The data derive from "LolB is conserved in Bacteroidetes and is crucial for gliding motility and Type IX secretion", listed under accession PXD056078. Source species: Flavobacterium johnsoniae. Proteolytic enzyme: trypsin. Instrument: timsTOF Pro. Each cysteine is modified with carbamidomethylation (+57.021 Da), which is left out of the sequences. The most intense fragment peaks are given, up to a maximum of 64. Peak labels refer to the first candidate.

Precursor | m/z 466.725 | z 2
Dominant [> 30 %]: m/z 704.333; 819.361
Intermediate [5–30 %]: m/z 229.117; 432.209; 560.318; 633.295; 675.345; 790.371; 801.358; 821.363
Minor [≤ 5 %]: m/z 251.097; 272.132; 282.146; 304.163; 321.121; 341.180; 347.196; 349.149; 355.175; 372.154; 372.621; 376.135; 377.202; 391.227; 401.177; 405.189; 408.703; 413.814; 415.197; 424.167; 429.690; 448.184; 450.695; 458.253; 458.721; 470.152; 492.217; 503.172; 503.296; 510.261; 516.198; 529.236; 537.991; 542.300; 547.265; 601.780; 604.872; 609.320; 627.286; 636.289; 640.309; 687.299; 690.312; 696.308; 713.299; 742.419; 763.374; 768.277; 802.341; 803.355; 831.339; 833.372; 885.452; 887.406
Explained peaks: [(229.117, "b2"), (282.146, "b3-18"), (304.163, "y2"), (372.154, "internal NQE"), (401.177, "y7-18(2+)"), (415.197, "y3-17"), (529.236, "y4-17"), (633.295, "y5"), (704.333, "y6"), (802.341, "y7-17"), (819.361, "y7")]
Best match: IDASNQER
Confidence: secure, 99%
PTMs: none
Molecular formula: C36H61N13O16
Calculated mass: 931.4359 Da
Share of listed intensity explained: 57%
Neutral mass: 931.435 Da